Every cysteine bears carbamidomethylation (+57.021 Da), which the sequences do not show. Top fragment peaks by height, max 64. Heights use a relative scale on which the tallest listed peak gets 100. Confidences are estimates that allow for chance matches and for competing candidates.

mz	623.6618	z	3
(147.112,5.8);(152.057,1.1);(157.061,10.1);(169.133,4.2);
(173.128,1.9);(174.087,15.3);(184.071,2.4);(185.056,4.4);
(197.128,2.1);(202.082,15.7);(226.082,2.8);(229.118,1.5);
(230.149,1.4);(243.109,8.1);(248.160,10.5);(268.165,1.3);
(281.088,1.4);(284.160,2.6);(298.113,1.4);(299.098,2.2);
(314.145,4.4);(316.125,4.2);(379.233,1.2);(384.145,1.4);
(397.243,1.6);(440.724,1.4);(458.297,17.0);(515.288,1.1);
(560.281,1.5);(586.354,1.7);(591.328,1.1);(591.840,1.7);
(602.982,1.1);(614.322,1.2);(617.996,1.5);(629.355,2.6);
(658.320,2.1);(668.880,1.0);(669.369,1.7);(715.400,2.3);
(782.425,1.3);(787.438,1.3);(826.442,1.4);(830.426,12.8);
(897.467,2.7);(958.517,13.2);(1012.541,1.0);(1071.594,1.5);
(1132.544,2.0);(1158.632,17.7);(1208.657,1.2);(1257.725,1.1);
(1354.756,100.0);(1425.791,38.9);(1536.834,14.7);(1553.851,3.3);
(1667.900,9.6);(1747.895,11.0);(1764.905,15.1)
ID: NSNQAPVSLKDEQPLTK (99%)
Modifications: none; Formula: C79H133N23O29; Precursor error: -0.2 ppm; Share of listed intensity explained: 82%; Backbone bonds with an ion: 14 of 16; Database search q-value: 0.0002; From protein: DUF1014-domain-containing protein (CELE_Y41D4B.11, Q95Y11); Residues: 36-52; Protein's organism: Caenorhabditis elegans; Precursor neutral mass: 1867.964 Da
Fragment ions:
147.112: y1
169.133: internal-PV-CO
174.087: a2
184.071: b2-H2O
185.056: b2-NH3
197.128: internal-PV
202.082: b2
230.149: y2-H2O
243.109: internal-NQ
248.160: y2
268.165: internal-APV
284.160: internal-PVS
298.113: b3-H2O
299.098: b3-NH3
314.145: internal-NQA
316.125: b3
397.243: internal-PVSL
458.297: y4
586.354: y5
629.355: y11++
668.880: y12-H2O++
669.369: y12-NH3++
715.400: y6
830.426: y7
958.517: y8
1071.594: y9
1158.632: y10
1354.756: y12
1425.791: y13
1536.834: y14-NH3
1553.851: y14
1667.900: y15

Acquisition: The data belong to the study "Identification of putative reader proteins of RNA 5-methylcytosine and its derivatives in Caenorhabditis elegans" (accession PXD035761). The specimen is from Caenorhabditis elegans. The sample: material: whole worm lysate, RNA bait pulldown; time: gravid adult; medium: NGM plates with E. coli HB101. Digestion enzyme: trypsin. Acquisition was done on Q Exactive. Note that fragments of known charge are reported as if singly charged.